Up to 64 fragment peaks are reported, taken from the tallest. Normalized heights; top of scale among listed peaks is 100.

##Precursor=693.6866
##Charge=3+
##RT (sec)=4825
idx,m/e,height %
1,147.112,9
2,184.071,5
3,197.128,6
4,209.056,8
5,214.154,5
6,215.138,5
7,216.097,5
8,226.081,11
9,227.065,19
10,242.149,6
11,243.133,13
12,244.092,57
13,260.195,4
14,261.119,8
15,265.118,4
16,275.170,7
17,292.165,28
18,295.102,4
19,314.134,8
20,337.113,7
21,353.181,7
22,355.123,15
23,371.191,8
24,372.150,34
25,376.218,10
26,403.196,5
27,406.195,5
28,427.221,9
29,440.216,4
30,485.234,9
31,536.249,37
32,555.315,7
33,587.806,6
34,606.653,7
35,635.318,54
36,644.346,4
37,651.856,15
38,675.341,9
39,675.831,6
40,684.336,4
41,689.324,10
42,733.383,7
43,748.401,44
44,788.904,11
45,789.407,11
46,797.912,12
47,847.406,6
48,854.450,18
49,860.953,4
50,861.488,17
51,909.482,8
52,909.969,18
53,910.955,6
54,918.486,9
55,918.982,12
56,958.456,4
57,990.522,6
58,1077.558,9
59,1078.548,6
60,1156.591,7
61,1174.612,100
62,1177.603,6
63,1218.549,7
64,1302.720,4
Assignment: DQQIEYKPSEIIVC[+57.0215]TGAK [99%]
PTMs: carbamidomethylation on C14
Formula: C90H147N23O31S
Theoretical neutral mass: 2078.0354 Da
Matched intensity: 82%
Measured neutral mass: 2078.038 Da
Order not shown by the fragments: D1-Q2, G16-A17
What each peak is: 147.112 [y1], 214.154 [internal QI-28], 215.138 [internal IE-28], 216.097 [a2], 226.081 [b2-18], 227.065 [b2-17], 242.149 [internal QI], 243.133 [internal IE], 244.092 [b2], 275.170 [y3], 292.165 [internal YK], 314.134 [internal PSE], 353.181 [internal QIE-18], 355.123 [b3-17], 371.191 [internal QIE], 372.150 [b3], 376.218 [y4], 406.195 [internal IEY], 427.221 [internal PSEI], 485.234 [b4], 536.249 [y5], 587.806 [y11(2+)], 635.318 [y6], 651.856 [y12(2+)], 733.383 [y13(2+)], 748.401 [y7], 788.904 [y14-18(2+)], 789.407 [y14-18(2+) iso1], 797.912 [y14(2+)], 854.450 [y15(2+)], 861.488 [y8], 909.482 [y16-18(2+)], 909.969 [y16-17(2+)], 918.486 [y16(2+)], 918.982 [y16(2+) iso1], 958.456 [b17-17(2+)], 990.522 [y9], 1077.558 [y10], 1156.591 [y11-18], 1174.612 [y11]

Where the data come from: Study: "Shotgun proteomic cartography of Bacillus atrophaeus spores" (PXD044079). The sample was obtained from Bacillus atrophaeus ATCC 9372. Conditions of this sample: strain: ATCC 9372; material: spores; extract: SDS-PAGE single band, trypsin digest. Peptides were produced with trypsin as the protease. Source instrument: Q Exactive HF.